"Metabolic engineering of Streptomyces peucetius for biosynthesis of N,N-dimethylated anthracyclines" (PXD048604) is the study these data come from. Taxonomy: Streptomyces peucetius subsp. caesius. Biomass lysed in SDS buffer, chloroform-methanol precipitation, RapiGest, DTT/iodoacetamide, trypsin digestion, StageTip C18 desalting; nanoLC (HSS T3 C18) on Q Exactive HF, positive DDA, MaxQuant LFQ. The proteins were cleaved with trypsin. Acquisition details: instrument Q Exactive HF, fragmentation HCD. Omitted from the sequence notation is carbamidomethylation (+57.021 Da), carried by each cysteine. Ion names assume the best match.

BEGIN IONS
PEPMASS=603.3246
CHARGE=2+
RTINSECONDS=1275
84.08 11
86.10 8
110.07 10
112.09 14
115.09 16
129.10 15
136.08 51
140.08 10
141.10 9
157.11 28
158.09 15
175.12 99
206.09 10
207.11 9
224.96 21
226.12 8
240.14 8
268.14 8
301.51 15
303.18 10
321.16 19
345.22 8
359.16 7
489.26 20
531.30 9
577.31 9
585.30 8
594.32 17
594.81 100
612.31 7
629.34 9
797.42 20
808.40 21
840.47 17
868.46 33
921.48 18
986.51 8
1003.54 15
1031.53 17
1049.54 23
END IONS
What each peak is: 175.12 [y1]; 577.31 [y5]; 808.40 [y8]; 921.48 [y9]; 1049.54 [y10]; 629.34 [b6]; 797.42 [b8]; 868.46 [b9]; 1031.53 [b10]; 157.11 [y1-H2O]; 158.09 [y1-NH3]; 321.16 [y2-NH3]; 268.14 [b2-NH3]; 612.31 [b6-NH3]; 840.47 [a9]; 594.32 [precursor-H2O²⁺]; 594.81 [precursor-NH3²⁺]; 240.14 [internal PAA]; 86.10 [L/I immonium]; 112.09 [R-NH3 immonium]; 136.08 [Y immonium]
First choice: RQLGSSPAAYR
Posterior probability: 99%
Monoisotopic mass: 1204.6313 Da
Error: +2.8 ppm
Intensity explained: 71%
Bonds covered: 7 of 10
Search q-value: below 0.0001
Protein: Helix-turn-helix domain-containing protein (OGH68_12710, A0ABY6I5Z3)
Location: 319-329
Taxon: Streptomyces peucetius
Observed mass: 1204.635 Da
Order not fixed by the main ion series: G4-S6, P7-A8